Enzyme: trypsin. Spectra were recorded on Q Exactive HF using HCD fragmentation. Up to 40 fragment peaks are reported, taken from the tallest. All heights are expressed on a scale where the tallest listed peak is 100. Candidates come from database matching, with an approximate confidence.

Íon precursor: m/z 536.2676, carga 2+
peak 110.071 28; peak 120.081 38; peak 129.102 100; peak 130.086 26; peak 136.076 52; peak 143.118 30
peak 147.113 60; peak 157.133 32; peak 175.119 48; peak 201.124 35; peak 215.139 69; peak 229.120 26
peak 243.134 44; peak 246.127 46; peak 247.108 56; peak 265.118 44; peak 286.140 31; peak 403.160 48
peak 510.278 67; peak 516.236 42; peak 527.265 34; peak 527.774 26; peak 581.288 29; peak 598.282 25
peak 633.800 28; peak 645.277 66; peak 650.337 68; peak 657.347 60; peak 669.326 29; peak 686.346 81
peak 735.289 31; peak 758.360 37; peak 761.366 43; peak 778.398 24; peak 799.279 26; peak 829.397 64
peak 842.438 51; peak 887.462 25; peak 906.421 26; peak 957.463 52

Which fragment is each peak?
110.07: imm H; 175.12: y1; 215.14: a2; 243.13: b2; 516.24: y4; 527.27: p-H2O(2+); 645.28: y5; 758.36: y6; 829.40: y7

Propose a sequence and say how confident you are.
ELAIEGM(ox)HR
Posterior probability: 0.99
Further peaks fit a co-eluting peptide: LDGVSDSIHK, charge 2, m/z 535.78; its peaks: 147.11: y1; 229.12: b2; 286.14: b3; 686.35: y6; 842.44: y8; 957.46: y9